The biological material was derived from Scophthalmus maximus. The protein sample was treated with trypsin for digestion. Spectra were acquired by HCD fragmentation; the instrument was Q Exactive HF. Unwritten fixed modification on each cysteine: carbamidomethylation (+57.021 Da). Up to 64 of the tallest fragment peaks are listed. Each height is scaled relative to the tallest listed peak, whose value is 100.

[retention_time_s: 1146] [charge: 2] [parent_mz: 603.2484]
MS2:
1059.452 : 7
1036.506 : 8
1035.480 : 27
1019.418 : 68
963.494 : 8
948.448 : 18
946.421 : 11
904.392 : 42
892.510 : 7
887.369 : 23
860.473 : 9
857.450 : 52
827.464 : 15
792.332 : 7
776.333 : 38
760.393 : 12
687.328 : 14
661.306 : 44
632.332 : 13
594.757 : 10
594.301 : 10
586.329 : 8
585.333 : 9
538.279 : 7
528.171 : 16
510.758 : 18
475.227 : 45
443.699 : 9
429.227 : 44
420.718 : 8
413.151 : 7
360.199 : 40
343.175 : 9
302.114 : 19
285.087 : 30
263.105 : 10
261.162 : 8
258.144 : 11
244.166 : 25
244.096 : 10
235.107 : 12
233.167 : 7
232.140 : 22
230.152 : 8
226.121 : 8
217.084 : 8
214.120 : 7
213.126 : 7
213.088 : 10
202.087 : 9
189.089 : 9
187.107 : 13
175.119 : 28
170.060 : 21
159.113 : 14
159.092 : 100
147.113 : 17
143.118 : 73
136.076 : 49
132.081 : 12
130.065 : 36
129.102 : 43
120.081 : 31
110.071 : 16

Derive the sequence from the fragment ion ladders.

From precursor m/z 603.2484 and charge 2+, the neutral mass comes to 1204.482 Da.

y ions, from the C-terminus, starting at water plus a proton (19.018):
y1 175.119: +156.101 = R
y2 232.140: +57.021 = G
y3 360.199: +128.059 = Q
y4 475.227: +115.028 = D
y5 661.306: +186.079 = W
y6 776.333: +115.027 = D
y7 904.392: +128.059 = Q
y8 1019.418: +115.026 = D
MH+ - last y ion: 186.07 = W

matched_peptide = WDQDWDQGR; calculated_mass = 1204.490 Da.

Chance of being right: 0.90
Fragment matches: W immonium at 159.092, y1 at 175.119, y2 at 232.140, b2 at 302.114, y3-NH3 at 343.175, y3 at 360.199, y7-H2O^2 at 443.699, y4 at 475.227, b4-NH3 at 528.171, y5 at 661.306, y6 at 776.333, y7-NH3 at 887.369, y7 at 904.392, y8 at 1019.418